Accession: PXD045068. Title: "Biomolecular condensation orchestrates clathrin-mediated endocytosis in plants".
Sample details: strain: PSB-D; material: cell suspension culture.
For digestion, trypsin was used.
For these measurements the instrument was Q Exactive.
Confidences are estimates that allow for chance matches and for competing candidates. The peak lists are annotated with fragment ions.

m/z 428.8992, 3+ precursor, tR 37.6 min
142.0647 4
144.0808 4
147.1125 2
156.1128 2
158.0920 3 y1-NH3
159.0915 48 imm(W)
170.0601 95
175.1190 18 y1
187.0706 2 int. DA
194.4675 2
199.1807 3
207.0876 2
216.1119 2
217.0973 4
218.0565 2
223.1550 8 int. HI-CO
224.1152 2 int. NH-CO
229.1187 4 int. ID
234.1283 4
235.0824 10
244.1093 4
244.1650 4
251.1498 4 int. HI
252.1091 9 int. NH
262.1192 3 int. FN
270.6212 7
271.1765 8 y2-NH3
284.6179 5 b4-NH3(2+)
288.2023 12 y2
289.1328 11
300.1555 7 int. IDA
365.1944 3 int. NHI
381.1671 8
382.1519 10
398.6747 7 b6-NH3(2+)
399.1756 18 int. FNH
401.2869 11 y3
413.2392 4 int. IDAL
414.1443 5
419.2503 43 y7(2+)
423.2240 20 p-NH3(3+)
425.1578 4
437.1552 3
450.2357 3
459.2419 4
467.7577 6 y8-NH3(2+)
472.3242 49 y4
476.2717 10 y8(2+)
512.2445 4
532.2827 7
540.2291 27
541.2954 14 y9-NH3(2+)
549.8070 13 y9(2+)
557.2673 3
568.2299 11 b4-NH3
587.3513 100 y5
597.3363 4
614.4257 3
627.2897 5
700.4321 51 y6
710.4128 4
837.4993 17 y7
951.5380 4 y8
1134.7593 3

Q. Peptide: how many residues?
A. 10 amino acid residues.

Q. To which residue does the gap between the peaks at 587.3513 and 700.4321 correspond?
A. Observed difference: 113.0808. Matching residue: leucine or isoleucine (L/I). Residue mass: 113.0841.

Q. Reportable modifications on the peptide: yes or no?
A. None to report.

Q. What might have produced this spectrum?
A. WFNHIDALLR
Probability correct: 99%

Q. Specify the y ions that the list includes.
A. y1, y2, y3, y4, y5, y6, y7, y8 and y9.